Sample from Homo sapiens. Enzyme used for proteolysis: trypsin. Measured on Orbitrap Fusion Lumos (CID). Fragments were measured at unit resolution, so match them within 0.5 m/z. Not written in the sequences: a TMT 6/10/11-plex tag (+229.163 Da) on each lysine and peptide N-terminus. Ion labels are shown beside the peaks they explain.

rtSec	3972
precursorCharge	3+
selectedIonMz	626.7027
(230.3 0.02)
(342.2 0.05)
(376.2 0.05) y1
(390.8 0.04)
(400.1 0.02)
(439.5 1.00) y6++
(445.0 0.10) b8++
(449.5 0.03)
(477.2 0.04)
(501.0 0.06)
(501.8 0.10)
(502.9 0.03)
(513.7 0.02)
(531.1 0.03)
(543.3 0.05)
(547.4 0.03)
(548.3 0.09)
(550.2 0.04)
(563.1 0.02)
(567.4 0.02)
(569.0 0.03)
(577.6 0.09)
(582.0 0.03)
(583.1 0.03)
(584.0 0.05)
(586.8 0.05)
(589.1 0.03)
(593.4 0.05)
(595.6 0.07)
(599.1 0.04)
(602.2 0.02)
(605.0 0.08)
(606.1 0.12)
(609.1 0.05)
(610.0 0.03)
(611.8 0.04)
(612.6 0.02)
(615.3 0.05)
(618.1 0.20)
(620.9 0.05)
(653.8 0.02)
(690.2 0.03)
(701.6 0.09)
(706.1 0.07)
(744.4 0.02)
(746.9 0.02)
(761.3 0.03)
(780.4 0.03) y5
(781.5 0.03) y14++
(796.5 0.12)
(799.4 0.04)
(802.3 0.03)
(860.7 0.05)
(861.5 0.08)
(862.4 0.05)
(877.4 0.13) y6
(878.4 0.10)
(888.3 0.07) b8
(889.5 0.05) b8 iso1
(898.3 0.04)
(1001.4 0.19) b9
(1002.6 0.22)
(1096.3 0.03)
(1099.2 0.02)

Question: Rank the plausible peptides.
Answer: SGPVM(+15.99)GGGLPPPPIK
Assignment confidence: secure

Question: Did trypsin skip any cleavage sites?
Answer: No missed cleavages.

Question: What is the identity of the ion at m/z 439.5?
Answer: The ion y6++ gives the peak at m/z 439.5; it corresponds to the last 6 residues (PPPPIK), charge 2+.

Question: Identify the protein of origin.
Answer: YTH domain-containing family protein 1 (YTHDF1, Q9BYJ9), residues 252 to 266.

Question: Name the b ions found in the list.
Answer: b8 and b9.